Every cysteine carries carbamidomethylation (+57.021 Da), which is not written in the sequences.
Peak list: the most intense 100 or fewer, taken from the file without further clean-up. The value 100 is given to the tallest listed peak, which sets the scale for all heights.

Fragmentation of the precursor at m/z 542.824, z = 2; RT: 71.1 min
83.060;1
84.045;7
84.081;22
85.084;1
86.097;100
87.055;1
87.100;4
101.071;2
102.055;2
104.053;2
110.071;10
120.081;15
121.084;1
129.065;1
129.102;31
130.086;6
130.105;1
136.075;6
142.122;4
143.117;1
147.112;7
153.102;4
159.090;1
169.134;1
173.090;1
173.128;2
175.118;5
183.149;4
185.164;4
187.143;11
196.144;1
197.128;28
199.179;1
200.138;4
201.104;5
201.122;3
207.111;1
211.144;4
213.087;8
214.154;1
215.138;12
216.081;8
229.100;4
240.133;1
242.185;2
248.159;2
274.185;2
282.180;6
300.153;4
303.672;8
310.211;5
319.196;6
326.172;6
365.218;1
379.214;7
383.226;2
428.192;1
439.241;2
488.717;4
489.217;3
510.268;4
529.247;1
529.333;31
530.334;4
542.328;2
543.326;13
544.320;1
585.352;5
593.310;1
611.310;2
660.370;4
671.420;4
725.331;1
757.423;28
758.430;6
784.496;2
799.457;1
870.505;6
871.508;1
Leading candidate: ITLPMPIATK (prob. 0.99)
Formula: C50H89N11O13S; Calculated mass: 1083.6362 Da; Bond coverage: 7 of 9; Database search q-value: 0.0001; Species: Streptococcus mutans; Neutral mass: 1083.633 Da; Order not shown by the fragments: I1-T2, P6-I7
Ion assignments:
y1 147.112
y2 248.159
y3 319.196
y5 529.333
y6 660.370
y7 757.423
y7^2 379.214
y8 870.505
b2 215.138
y1-H2O 129.102
y1-NH3 130.086
b2-H2O 197.128
b3-H2O 310.211
a2 187.143
int(AT) 173.090
int(LP-CO) 183.149
int(PM-CO) 201.104
int(LP) 211.144
int(PM) 229.100
int(PIA) 282.180
int(PIAT) 383.226
int(PMPIA) 510.268
Imm-K-NH3 84.081
Imm-L/I 86.097
Imm-M 104.053
Imm-K-NH3 iso1 85.084
Imm-L/I iso1 87.100
y1-H2O iso1 130.105
y5 iso1 530.334
y7 iso1 758.430
y8 iso1 871.508

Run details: The origin of the sample is Streptococcus mutans serotype C. Recorded for this sample: material: cytoplasmic membrane; medium: Terleckyj defined medium; genotype: wild type. The sample was digested using trypsin. Data were collected on Q Exactive HF.